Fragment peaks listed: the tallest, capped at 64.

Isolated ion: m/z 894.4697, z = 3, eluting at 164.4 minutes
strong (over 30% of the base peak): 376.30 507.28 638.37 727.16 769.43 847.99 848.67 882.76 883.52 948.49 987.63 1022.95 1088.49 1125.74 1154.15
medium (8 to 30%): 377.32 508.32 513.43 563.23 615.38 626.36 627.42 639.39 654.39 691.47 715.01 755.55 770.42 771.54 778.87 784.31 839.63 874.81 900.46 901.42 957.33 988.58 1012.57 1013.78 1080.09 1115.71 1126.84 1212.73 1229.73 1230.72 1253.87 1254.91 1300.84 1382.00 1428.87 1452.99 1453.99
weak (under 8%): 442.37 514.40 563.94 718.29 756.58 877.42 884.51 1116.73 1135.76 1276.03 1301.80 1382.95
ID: [TMT6plex]-IAVIEQELQQANQSMMMMK[TMT6plex], 0.99
Mods: a TMT 6/10/11-plex tag on the N-terminus and a TMT 6/10/11-plex tag on K19 | Chemical formula: C108[13C]8H199N27[15N]2O34S4 | Matched intensity: 76% | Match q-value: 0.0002 | Protein: Calcium load-activated calcium channel (PAPYR_5230, A0ABQ8UKJ5) | Residues: 66-84 | Observed mass: 2680.387 Da | Order not fixed by the main ion series: I1-V3, Q6-E7
Fragment assignments: y1 +K[TMT6plex] (376.30), y2 +M (507.28), y3 +M (638.37), y4 +M (769.43), y5 +M (900.46), y6 +S (987.63), y7 +Q (1115.71), y8 +N (1229.73), y8²⁺ (615.38), y9 +A (1300.84), y10 +Q (1428.87), y10²⁺ (715.01), y11²⁺ +Q (778.87), b3 +[TMT6plex]-IAV (513.43), b4 +I (626.36), b5 +E (755.55), b7 +QE (1012.57), b8 +L (1125.74), b9 +Q (1253.87), b10 +Q (1382.00), b10²⁺ (691.47), b11 +A (1452.99), b11²⁺ (727.16), b12²⁺ +N (784.31), b13²⁺ +Q (847.99), b15²⁺ +SM (957.33), b16²⁺ +M (1022.95), b17²⁺ +M (1088.49), b14-H2O²⁺ (882.76), y1 isotope (377.32), y2 isotope (508.32), b3 isotope (514.40), y3 isotope (639.39), b5 isotope (756.58), y4 isotope (770.42), y6 isotope (988.58), y7 isotope (1116.73), b8 isotope (1126.84), y8 isotope (1230.72), b9 isotope (1254.91), y9 isotope (1301.80), b10 isotope (1382.95), b11 isotope (1453.99)

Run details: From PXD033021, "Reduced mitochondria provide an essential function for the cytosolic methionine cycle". In terms of species, the sample is from Paratrimastix pyriformis. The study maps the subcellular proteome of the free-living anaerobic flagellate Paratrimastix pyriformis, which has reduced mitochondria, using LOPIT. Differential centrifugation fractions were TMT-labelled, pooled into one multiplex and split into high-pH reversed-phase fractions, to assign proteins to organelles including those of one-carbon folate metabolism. Recorded for this sample: material: cells; tmt channels: differential centrifugation subcellular fractions (LOPIT). enzyme=trypsin. Instrument and fragmentation method: Orbitrap Fusion, CID. Fragment tolerance: 0.5 m/z.